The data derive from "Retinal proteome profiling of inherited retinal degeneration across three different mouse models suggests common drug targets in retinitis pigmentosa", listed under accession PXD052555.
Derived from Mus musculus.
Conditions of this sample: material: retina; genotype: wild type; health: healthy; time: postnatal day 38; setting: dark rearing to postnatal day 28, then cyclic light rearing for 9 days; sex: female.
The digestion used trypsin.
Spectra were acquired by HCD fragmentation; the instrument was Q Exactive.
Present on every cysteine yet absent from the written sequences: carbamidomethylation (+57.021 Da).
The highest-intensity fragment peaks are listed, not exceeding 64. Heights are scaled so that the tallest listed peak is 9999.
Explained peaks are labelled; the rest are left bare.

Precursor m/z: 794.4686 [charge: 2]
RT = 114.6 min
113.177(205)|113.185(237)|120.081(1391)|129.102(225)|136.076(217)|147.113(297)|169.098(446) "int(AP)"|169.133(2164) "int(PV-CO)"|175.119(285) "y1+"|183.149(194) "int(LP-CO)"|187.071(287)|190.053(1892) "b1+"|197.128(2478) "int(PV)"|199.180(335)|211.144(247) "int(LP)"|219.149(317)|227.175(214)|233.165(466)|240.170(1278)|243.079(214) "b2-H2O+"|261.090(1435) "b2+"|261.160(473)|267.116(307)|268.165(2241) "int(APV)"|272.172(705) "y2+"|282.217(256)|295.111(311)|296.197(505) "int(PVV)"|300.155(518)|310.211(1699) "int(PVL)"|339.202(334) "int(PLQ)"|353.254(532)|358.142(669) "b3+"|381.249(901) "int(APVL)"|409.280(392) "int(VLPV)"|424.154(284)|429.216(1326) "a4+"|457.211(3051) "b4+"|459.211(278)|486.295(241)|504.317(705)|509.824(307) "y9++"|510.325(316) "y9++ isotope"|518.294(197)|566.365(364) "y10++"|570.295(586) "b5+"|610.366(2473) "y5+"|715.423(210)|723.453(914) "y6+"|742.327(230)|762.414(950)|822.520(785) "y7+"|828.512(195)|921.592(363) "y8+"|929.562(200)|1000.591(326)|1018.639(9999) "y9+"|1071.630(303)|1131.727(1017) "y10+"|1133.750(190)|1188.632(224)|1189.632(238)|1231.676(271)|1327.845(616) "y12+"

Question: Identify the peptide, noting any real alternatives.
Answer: (ac)-M(ox)APVLPVVLPLQPR (99%)

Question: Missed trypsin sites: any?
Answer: None present.

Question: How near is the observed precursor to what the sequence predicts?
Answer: m/z calculated: 794.4682. Resulting error: +0.5 ppm.

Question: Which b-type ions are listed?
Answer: b1, b2, b3, b4 and b5.